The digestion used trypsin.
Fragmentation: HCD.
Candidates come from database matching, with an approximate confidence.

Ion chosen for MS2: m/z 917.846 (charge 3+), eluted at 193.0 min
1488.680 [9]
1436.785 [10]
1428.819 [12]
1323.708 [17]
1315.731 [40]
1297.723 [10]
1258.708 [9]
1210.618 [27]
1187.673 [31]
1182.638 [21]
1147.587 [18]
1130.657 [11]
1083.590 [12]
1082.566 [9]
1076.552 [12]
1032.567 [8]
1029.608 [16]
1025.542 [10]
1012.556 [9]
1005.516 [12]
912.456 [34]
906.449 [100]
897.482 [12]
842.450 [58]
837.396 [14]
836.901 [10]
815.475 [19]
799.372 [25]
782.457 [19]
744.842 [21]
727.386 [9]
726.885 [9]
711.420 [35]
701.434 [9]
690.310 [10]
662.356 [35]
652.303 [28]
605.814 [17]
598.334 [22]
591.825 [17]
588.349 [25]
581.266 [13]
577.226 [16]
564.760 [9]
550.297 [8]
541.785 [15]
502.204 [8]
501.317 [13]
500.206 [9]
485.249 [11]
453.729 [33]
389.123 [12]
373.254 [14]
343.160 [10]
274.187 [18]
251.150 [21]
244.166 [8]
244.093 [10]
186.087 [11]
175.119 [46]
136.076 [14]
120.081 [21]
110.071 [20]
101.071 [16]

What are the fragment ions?
175.119 y_1 +R, 274.187 y_2 +V, 373.254 y_3 +V, 501.317 y_4 +Q, 588.349 y_5 +S, 701.434 y_6 +L, 815.475 y_7 +N, 1029.608 y_9 +LT, 1130.657 y_10 +T, 1187.673 y_11 +G, 1258.708 y_12 +A, 1315.731 y_13 +G, 1428.819 y_14 +L, 251.150 b_2 +HL, 485.249 b_4 +AY, 598.334 b_5 +L, 711.420 b_6 +I, 782.457 b_7 +A, 897.482 b_8 +D, 1025.542 b_9 +Q, 1082.566 b_10 +G, 541.785 b_10²⁺, 1210.618 b_11 +Q, 605.814 b_11²⁺, 1323.708 b_12 +L, 662.356 b_12²⁺, 1436.785 b_13 +L, 1297.723 y_13-H2O, 186.087 int(QG), 244.093 int(DQ), 101.071 immonium Q, 110.071 immonium H, 136.076 immonium Y

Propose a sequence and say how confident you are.
1. HLAYLIADQGQLLGAGTLTNLSQVVR (prob. 99%)

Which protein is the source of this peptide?
Small G protein signaling modulator 3 (SGSM3, Q96HU1), residues 373 to 398.